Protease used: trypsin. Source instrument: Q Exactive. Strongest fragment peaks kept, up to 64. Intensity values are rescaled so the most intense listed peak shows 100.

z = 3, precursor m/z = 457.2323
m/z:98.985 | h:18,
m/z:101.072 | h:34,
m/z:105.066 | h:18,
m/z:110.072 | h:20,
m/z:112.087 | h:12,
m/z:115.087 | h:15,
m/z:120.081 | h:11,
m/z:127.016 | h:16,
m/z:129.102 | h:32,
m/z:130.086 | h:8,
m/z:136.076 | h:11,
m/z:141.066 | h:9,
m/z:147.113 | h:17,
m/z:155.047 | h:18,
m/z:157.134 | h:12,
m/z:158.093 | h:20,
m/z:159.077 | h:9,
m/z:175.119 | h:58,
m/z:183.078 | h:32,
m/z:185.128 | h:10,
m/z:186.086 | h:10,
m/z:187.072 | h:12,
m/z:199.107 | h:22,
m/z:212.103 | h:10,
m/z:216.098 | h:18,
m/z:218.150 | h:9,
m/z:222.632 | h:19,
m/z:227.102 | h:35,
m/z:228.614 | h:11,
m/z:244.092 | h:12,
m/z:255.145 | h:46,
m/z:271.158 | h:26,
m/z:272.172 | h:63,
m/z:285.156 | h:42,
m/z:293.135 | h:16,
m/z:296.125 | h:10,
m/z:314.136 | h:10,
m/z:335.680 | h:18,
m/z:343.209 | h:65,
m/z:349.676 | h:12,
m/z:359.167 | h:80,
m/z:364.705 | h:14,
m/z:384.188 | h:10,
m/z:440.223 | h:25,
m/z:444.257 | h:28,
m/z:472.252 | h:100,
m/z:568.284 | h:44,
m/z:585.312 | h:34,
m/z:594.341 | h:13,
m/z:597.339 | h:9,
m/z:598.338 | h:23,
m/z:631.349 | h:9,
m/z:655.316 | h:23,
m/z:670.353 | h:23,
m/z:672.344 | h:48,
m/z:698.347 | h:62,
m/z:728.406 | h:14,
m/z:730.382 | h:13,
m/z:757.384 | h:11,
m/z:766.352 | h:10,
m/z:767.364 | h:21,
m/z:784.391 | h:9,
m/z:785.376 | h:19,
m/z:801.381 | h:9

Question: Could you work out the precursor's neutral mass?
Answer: Neutral mass: 1368.675 Da; formula: (m/z − 1.00728) × 3.

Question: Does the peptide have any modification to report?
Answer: The answer is no.

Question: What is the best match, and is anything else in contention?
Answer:
1) SDRIPESQNAPR	99%

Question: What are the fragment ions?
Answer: 101.072 [imm(Q)] | 112.087 [imm(R-NH3)] | 158.093 [y1-NH3] | 175.119 [y1] | 186.086 [internal-NA] | 199.107 [internal-PE-CO] | 216.098 [internal-SQ] | 227.102 [internal-PE] | 255.145 [y2-NH3] | 272.172 [y2] | 285.156 [b5²⁺] | 296.125 [internal-PES-H2O] | 314.136 [internal-PES] | 343.209 [y3] | 349.676 [b6²⁺] | 359.167 [b3] | 384.188 [b7-H2O²⁺] | 440.223 [y4-NH3] | 444.257 [a4] | 472.252 [b4] | 568.284 [y5-NH3] | 585.312 [y5] | 655.316 [y6-NH3] | 670.353 [a6] | 672.344 [y6] | 698.347 [b6] | 757.384 [a7] | 767.364 [b7-H2O] | 785.376 [b7] | 801.381 [y7]

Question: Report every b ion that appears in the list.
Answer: b3, b4, b5, b6 and b7.